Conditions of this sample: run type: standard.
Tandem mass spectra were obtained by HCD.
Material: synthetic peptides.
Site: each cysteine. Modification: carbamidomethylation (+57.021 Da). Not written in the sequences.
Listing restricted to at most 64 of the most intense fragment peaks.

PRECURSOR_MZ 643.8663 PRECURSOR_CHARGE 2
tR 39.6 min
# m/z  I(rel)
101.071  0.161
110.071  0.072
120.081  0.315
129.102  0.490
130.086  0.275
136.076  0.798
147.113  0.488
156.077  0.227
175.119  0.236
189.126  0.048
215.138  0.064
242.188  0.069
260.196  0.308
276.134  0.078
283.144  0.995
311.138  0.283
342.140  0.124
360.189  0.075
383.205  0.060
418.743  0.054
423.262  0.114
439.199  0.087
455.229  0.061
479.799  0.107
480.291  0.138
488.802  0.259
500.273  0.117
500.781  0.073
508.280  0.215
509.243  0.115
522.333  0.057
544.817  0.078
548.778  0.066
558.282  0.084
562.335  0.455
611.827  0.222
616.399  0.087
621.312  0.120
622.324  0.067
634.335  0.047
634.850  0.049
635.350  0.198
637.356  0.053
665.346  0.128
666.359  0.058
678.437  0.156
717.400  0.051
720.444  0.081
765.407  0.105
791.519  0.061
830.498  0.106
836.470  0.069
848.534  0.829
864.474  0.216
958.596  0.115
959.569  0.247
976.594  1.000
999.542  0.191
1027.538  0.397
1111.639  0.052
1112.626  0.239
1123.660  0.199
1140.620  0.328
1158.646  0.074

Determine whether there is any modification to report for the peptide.
Nope.

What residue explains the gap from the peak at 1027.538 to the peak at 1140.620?
For a gap of 113.082, the match is leucine or isoleucine (L/I), with residue mass 113.084.

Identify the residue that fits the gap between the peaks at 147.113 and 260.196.
Difference 113.083, in line with leucine or isoleucine (L/I) (residue mass 113.084).

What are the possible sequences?
YFQGIRVYLK
Est. probability: 0.99
Could also be: none close

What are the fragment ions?
imm. Q: 101.071
imm. F: 120.081
y1-H2O: 129.102
y1-NH3: 130.086
imm. Y: 136.076
y1: 147.113
y2-H2O: 242.188
y2: 260.196
internal FQ: 276.134
a2: 283.144
b2: 311.138
b6²⁺: 383.205
y3: 423.262
b3: 439.199
y8-NH3²⁺: 480.291
y8²⁺: 488.802
y4: 522.333
y9²⁺: 562.335
precursor-NH3²⁺: 635.350
y5: 678.437
b6: 765.407
y6: 791.519
y7: 848.534
b7: 864.474
y8-NH3: 959.569
y8: 976.594
a8: 999.542
b8: 1027.538
a9: 1112.626
y9: 1123.660
b9: 1140.620

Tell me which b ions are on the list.
b2, b3, b6, b7, b8 and b9.